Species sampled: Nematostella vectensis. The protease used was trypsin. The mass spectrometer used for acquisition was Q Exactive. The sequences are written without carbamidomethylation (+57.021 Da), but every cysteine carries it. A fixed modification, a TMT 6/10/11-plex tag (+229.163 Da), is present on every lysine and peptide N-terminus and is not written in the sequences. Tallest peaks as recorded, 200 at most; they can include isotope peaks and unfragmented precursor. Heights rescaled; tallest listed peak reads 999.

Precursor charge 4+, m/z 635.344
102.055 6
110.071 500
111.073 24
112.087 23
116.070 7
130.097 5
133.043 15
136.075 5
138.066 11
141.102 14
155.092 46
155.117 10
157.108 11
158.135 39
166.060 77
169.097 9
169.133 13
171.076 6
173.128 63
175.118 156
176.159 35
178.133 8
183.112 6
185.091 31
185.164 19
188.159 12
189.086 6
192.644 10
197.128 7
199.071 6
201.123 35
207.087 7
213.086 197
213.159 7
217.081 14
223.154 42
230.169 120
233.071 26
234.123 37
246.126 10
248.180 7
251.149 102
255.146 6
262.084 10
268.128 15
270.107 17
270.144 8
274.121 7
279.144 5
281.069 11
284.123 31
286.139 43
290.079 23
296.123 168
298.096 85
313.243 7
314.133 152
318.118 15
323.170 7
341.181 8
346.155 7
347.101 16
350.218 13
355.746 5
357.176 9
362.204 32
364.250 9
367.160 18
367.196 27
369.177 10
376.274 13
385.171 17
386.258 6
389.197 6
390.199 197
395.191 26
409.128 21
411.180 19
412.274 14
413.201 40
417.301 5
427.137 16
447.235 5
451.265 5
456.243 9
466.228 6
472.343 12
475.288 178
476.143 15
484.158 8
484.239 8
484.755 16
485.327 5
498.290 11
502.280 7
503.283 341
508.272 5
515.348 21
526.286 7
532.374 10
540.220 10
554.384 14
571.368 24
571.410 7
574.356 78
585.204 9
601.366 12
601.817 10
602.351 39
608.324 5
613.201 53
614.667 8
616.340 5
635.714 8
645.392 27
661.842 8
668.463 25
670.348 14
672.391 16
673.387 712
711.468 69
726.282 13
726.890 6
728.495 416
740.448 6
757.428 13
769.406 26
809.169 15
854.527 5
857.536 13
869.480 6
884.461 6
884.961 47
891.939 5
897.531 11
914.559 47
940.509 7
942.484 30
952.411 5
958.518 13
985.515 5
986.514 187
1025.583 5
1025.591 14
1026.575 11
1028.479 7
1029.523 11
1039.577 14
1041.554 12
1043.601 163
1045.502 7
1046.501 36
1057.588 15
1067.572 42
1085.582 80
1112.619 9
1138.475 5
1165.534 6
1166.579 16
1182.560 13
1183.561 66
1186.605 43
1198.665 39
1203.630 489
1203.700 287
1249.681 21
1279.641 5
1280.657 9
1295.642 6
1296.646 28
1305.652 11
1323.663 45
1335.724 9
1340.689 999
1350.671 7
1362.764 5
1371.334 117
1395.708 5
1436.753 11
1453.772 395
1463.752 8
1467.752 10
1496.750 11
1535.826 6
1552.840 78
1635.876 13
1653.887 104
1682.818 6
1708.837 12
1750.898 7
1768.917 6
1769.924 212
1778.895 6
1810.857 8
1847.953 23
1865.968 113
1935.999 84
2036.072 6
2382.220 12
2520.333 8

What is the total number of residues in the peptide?
Peptide length = 18 residues.

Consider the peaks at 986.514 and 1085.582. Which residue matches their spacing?
The step is 99.068; valine (V) has residue mass 99.068 and matches it.

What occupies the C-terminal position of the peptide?
The residue is arginine (R).

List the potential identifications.
CIVAPDTVIHCEGEPVKR
Posterior probability: 0.99
Close rivals: none

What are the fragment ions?
- Imm-E, 102.055
- Imm-H, 110.071
- Imm-H iso1, 111.073
- Imm-R-NH3, 112.087
- Imm-C(cam), 133.043
- internal AP-CO, 141.102
- y1-H2O, 157.108
- internal AP, 169.097
- internal PV-CO, 169.133
- internal TV-CO, 173.128
- y1, 175.118
- internal TV-H2O, 183.112
- internal PD-CO, 185.091
- internal IV-CO, 185.164
- internal DT-CO, 189.086
- internal PV, 197.128
- internal DT-H2O, 199.071
- internal TV, 201.123
- internal PD, 213.086
- internal IV, 213.159
- internal DT, 217.081
- internal IH-CO, 223.154
- cleaved tag, 230.169
- internal IH, 251.149
- internal CE-CO, 262.084
- internal APD, 284.123
- internal CE, 290.079
- internal PDT-H2O, 296.123
- internal HC, 298.096
- internal PDT, 314.133
- internal CEG, 347.101
- internal VIH, 350.218
- a1, 362.204
- internal APDT, 385.171
- b1, 390.199
- internal HCE-H2O, 409.128
- internal IHC, 411.180
- internal PDTV, 413.201
- internal HCE, 427.137
- internal TVIH, 451.265
- a2, 475.288
- internal CEGE, 476.143
- internal HCEG, 484.158
- b2, 503.283
- y2-NH3, 515.348
- internal PDTVI, 526.286
- y2, 532.374
- internal IHCE, 540.220
- internal PVK, 554.384
- a3, 574.356
- b3, 602.351
- a4, 645.392
- y9-H2O(2+), 661.842
- b4, 673.387
- y4-NH3, 711.468
- y4, 728.495
- y5, 857.536
- y13(2+), 884.961
- y6-NH3, 897.531
- y6, 914.559
- a7, 958.518
- b7, 986.514
- y7-H2O, 1025.591
- y7-NH3, 1026.575
- y7, 1043.601
- a8, 1057.588
- b8-H2O, 1067.572
- b8, 1085.582
- y8-NH3, 1186.605
- b9, 1198.665
- y8, 1203.630
- y9-NH3, 1323.663
- b10, 1335.724
- y9, 1340.689
- y10-NH3, 1436.753
- y10, 1453.772
- y11-NH3, 1535.826
- y11, 1552.840
- y12-H2O, 1635.876
- y12, 1653.887
- y13-H2O, 1750.898
- y13, 1768.917
- b14, 1810.857
- y14-H2O, 1847.953
- y14, 1865.968
- y16, 2036.072

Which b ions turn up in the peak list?
b1, b2, b3, b4, b7, b8, b9, b10 and b14.

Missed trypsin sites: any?
The number of missed sites is 1: after K17.